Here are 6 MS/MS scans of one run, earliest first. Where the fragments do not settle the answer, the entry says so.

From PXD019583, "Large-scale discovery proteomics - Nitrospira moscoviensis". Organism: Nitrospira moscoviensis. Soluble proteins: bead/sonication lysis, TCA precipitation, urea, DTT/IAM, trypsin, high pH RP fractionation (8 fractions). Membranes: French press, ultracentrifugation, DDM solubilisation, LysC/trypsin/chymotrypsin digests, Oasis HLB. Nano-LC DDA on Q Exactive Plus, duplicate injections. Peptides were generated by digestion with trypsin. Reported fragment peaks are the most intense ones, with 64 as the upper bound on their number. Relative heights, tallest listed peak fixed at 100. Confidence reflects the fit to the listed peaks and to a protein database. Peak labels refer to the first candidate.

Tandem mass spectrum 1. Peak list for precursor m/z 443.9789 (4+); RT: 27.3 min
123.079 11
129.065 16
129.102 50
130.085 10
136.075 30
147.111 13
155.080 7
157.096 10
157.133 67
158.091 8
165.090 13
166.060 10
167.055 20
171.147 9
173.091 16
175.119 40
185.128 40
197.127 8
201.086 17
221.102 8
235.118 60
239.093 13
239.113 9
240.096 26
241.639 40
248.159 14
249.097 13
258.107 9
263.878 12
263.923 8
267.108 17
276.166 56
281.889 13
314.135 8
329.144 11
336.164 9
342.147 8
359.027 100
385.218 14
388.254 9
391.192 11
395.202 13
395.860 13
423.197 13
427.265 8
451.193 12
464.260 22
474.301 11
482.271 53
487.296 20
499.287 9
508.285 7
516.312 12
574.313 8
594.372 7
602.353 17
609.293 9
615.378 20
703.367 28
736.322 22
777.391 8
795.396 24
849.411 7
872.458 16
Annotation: 147.11 = y1 +K | 248.16 = y2 +T | 385.22 = y3 +H | 482.27 = y4 +P | 241.64 = y4²⁺ | 795.40 = y7 +PTD | 609.29 = y11²⁺ | 185.13 = b2 +IA | 129.10 = y1-H2O | 130.09 = y1-NH3 | 464.26 = y4-H2O | 777.39 = y7-H2O | 157.13 = a2 | 314.14 = internal-PTD | 329.14 = internal-AEQ | 336.16 = internal-HPT | 423.20 = internal-GVEH | 451.19 = internal-HPTD
Suggested sequence: IAEQLGVEHPTDPHTK via the M+1 peak [90%]
Molecular formula: C77H122N22O26; Calculated monoisotopic mass: 1770.8901 Da; Explained intensity: 34%; Bonds covered: 7 of 15; Neutral mass: 1771.886 Da (M+1 peak)

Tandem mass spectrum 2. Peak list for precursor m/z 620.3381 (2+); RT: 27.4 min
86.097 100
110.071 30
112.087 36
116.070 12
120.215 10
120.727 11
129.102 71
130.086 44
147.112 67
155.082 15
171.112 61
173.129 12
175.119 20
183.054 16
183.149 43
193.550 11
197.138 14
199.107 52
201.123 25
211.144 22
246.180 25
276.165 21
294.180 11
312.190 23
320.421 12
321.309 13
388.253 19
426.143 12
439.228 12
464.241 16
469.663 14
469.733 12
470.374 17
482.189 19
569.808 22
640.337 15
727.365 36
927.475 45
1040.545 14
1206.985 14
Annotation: 147.11 = y1 +K | 246.18 = y2 +V | 388.25 = y4 +AA | 640.34 = y6 +HD | 727.37 = y7 +S | 927.48 = y9 +SL | 464.24 = y9²⁺ | 199.11 = b2 +TP | 312.19 = b3 +L | 129.10 = y1-H2O | 130.09 = y1-NH3 | 294.18 = b3-H2O | 171.11 = a2 | 173.13 = internal-LS-CO | 183.15 = internal-PL-CO | 201.12 = internal-LS | 211.14 = internal-PL | 86.10 = immonium L/I | 110.07 = immonium H
Suggested sequence: TPLSLSHDAAVK via the M+1 peak [99%]
Molecular formula: C54H91N15O18; Calculated monoisotopic mass: 1237.6667 Da; Explained intensity: 69%; Bonds covered: 7 of 11; Neutral mass: 1238.662 Da (M+1 peak)

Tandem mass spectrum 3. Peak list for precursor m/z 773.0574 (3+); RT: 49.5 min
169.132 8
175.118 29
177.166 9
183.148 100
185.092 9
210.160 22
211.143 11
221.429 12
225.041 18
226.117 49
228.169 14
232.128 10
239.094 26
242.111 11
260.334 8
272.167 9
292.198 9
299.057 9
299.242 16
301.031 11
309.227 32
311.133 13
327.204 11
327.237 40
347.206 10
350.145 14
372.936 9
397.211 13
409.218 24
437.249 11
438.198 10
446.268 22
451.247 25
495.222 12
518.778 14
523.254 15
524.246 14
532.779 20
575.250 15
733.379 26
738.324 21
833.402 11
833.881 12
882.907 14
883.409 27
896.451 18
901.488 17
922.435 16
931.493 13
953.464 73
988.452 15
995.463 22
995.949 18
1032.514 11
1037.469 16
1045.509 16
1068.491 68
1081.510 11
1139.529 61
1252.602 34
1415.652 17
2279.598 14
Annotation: 175.12 = y1 +R | 347.21 = y3 +AT | 446.27 = y4 +V | 733.38 = y7 +SAE | 896.45 = y8 +Y | 953.46 = y9 +G | 1068.49 = y10 +N[Deamidated] | 1139.53 = y11 +A | 1252.60 = y12 +L | 1415.65 = y13 +Y | 882.91 = y16²⁺ +PDH | 995.46 = y18²⁺ +PQ | 228.17 = b2 +KV | 327.24 = b3 +V | 901.49 = b8 | 451.25 = b8²⁺ | 532.78 = b9²⁺ +Y | 210.16 = b2-H2O | 211.14 = b2-NH3 | 309.23 = b3-H2O | 299.24 = a3 | 226.12 = internal-PQ | 350.15 = internal-PDH | 438.20 = internal-PQPD | 575.25 = internal-PQPDH | 883.41 = y16²⁺ 13C
Suggested sequence: KVVPQPDHYLAN[Deamidated]GYSAEVATR via the M+1 peak [90%]
Molecular formula: C103H158N28O33; Calculated monoisotopic mass: 2315.1546 Da; Explained intensity: 56%; Bonds covered: 13 of 20; Neutral mass: 2316.150 Da (M+1 peak)

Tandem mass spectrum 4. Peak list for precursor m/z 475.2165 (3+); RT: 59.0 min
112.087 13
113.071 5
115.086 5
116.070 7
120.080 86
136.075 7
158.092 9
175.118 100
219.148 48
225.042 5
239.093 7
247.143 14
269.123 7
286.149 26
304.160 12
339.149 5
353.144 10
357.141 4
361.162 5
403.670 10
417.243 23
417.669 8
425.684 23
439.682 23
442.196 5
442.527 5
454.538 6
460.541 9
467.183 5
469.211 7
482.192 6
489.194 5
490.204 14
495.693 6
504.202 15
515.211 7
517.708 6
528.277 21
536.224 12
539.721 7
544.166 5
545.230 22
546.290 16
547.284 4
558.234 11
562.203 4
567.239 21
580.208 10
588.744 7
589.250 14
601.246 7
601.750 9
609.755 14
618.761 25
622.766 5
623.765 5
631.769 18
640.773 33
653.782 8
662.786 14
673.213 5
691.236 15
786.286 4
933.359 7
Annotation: 175.12 = y1 +R | 304.16 = y2 +E | 417.24 = y3 +L | 546.29 = y4 +E | 357.14 = y5²⁺ +E[Cation:Ca] | 489.19 = y7²⁺ +YT | 539.72 = y8²⁺ +T | 589.25 = y9²⁺ +V | 662.79 = y10²⁺ +F | 442.20 = y10³⁺ | 247.14 = b2 +VF | 158.09 = y1-NH3 | 286.15 = y2-H2O | 528.28 = y4-H2O | 653.78 = y10-H2O²⁺ | 219.15 = a2 | 469.21 = prec-H2O³⁺ | 112.09 = immonium R-NH3 | 120.08 = immonium F | 136.08 = immonium Y | 442.53 = y10³⁺ 13C
Suggested sequence: VFVTYTEELER plus a calcium ion in place of two protons (+37.947 Da), site not determined [90%]
Neutral mass: 1422.628 Da

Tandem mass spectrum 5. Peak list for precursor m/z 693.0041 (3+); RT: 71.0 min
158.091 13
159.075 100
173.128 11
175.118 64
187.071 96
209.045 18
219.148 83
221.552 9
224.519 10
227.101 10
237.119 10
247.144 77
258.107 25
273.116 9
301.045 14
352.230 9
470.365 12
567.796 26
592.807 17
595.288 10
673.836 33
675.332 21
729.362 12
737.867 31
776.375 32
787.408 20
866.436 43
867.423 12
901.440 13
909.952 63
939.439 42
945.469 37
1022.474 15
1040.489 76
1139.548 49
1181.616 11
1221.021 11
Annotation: 175.12 = y1 +R | 567.80 = y9²⁺ | 673.84 = y11²⁺ +PD | 737.87 = y12²⁺ +Q | 787.41 = y13²⁺ +V | 866.44 = y15²⁺ +GT | 909.95 = y16²⁺ +S | 945.47 = y17²⁺ +A | 187.07 = b2 +DA | 258.11 = b3 +A | 158.09 = y1-NH3 | 273.12 = y2-NH3 | 901.44 = y16-NH3²⁺ | 159.08 = a2
Suggested sequence: DAASGTVQPDRIDEALFDR via the M+1 peak [90%]
Molecular formula: C87H138N26O33; Calculated monoisotopic mass: 2074.9920 Da; Explained intensity: 50%; Bonds covered: 8 of 18; Neutral mass: 2075.990 Da (M+1 peak)

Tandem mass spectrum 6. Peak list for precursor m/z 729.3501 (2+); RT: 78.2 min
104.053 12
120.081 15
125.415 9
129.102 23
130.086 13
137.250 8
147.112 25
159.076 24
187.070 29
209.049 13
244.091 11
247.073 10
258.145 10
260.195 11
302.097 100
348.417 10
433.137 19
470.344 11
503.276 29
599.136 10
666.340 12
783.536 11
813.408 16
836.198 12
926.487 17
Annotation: 147.11 = y1 +K | 260.20 = y2 +I | 503.28 = y4 +N[Deamidated]Q | 666.34 = y5 +Y | 813.41 = y6 +F | 926.49 = y7 +I | 187.07 = b2 +DA | 302.10 = b3 +D | 433.14 = b4 +M | 129.10 = y1-H2O | 130.09 = y1-NH3 | 159.08 = a2 | 244.09 = internal-N[Deamidated]Q | 247.07 = internal-DM | 104.05 = immonium M | 120.08 = immonium F
Suggested sequence: DADMVIFYN[Deamidated]QIK [75%]; else DADMVIFYNQ[Deamidated]IK [25%]
Neutral mass: 1456.686 Da